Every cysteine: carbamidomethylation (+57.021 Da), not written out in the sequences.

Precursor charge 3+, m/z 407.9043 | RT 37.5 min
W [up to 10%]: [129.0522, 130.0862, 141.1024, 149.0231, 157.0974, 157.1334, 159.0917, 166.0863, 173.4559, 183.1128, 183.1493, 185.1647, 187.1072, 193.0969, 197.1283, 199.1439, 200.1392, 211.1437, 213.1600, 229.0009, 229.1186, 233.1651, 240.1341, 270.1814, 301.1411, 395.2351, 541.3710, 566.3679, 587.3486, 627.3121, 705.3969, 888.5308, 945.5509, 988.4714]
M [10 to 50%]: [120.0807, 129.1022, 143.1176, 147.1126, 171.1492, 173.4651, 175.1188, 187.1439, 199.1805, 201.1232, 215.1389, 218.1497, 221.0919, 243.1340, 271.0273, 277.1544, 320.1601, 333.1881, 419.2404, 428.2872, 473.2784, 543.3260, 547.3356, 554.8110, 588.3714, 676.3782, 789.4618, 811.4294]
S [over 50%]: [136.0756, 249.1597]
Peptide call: IYGVLEKPFR 0.99
Formula: C59H92N14O14 | Calculated mass: 1220.6917 Da | Bond coverage: 8 of 9 | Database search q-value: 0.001 | Cleavage: one end was not made by the enzyme
What each peak is:
| m/z | ion |
|---|---|
| 120.0807 | imm F |
| 129.1022 | GV-CO internal |
| 136.0756 | imm Y |
| 157.0974 | GV internal |
| 175.1188 | y1 |
| 185.1647 | VL-CO internal |
| 193.0969 | YG-CO internal |
| 213.1600 | VL internal |
| 215.1389 | LE-CO internal |
| 221.0919 | YG internal |
| 243.1340 | LE internal |
| 249.1597 | a2 |
| 270.1814 | GVL internal |
| 277.1544 | b2 |
| 320.1601 | YGV internal |
| 395.2351 | y6^2 |
| 419.2404 | y3 |
| 473.2784 | y8^2 |
| 547.3356 | y4 |
| 554.8110 | y9^2 |
| 676.3782 | y5 |
| 789.4618 | y6 |
| 888.5308 | y7 |
| 945.5509 | y8 |

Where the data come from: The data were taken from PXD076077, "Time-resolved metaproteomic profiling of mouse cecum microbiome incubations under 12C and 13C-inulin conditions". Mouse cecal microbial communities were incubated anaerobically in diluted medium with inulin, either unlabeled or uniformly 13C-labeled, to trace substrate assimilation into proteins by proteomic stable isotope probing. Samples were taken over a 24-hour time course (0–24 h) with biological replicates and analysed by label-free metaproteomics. Cleaved with trypsin. The fragmentation method was HCD, and the measurements were made on Orbitrap Fusion.